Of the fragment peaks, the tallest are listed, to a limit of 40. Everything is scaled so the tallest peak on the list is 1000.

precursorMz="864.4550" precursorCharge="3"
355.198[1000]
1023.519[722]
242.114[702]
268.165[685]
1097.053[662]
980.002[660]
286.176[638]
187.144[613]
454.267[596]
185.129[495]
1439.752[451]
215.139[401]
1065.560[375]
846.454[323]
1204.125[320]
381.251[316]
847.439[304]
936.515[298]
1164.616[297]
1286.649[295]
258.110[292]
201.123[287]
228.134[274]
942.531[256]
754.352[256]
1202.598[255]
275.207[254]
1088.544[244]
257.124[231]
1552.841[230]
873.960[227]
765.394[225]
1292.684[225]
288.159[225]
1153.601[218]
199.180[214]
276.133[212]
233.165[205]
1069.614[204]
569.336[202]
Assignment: AITIFSPDGHLFQVEYAQEAVKK, 99%
Modified residues: none | Bond coverage: 13 of 22 | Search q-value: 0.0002 | From protein: Proteasome subunit alpha type (pdam_00017380, A0A3M6UKC8) | Position in protein: 9-31 | Observed mass: 2590.343 Da | Order not shown by the fragments: A1-I2, P7-D8, G9-H10, Y16-V21
Peaks accounted for: b2+ 185.129, int. IT-CO 187.144, int. IT 215.139, int. QV 228.134, int. QE 258.110, b3-H2O+ 268.165, y2+ 275.207, int. FQ 276.133, b3+ 286.176, b4-H2O+ 381.251, y15++ 873.960, y8+ 936.515, y17++ 980.002, y18++ 1023.519, y9+ 1065.560, y19-NH3++ 1088.544, y19++ 1097.053, y20++ 1153.601, y10+ 1164.616, y21++ 1204.125, y11+ 1292.684, y12+ 1439.752, y13+ 1552.841

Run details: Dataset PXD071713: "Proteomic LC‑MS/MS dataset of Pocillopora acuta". The analysed material came from Pocillopora acuta. The sample: material: whole larvae (pool of 10); time: stage 4 settler. Digestion of the proteins employed trypsin. Fragment spectra were generated by HCD and measured on Q Exactive HF.